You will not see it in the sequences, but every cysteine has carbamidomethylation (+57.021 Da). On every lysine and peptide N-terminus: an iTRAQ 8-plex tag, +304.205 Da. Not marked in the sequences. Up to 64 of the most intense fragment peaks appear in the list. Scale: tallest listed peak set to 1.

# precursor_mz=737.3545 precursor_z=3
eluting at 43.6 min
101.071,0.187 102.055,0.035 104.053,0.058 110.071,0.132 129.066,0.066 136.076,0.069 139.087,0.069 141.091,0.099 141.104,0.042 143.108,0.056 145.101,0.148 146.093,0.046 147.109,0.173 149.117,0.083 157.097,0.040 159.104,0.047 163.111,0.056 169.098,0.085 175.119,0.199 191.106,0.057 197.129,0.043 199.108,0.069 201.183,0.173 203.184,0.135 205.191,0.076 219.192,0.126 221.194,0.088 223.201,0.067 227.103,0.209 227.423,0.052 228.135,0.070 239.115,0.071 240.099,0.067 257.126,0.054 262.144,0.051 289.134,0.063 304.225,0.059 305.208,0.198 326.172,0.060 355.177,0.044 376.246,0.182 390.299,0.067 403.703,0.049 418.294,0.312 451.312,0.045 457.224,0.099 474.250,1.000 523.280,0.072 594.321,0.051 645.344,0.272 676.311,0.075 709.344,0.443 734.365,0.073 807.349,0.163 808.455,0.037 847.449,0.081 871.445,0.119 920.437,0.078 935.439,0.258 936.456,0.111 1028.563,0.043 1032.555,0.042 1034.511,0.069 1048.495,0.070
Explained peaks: y1 +R (175.12); y4 +PAM (474.25); y6 +SD (676.31); y7 +M (807.35); y8 +I (920.44); y9 +Q (1048.50); b1 +A (376.25); b2 +M(ox) (523.28); b3 +A (594.32); b4 +D (709.34); b6 +PE (935.44); b7 +V (1034.51); y2-17 (289.13); y4-17 (457.22); b6-64 (871.45); int(PEV) (326.17); immonium Q (101.07); immonium E (102.06); immonium M (104.05)
Call: AM(ox)ADPEVQQIMSDPAMR
Estimated confidence: almost certain
Molecular formula: C84[13C]7H152N25[15N]O31S3; Monoisotopic mass: 2209.0484 Da; Precursor error: -3.0 ppm; Share of listed intensity explained: 45%; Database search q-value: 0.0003; Residues whose order the peaks leave open: P5-E6, S12-D13, P14-M16

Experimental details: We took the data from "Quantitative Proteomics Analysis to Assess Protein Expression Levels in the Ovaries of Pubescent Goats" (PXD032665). The biological source of the sample is Capra hircus. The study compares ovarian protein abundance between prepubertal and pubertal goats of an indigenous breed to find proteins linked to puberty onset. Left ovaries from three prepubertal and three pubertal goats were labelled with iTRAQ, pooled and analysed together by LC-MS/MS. The sample: strain: Anhui white goat; material: ovary; itraq mix: prepubertal and pubertal ovaries. The protein sample was treated with trypsin for digestion. Instrument for these spectra: Q Exactive HF.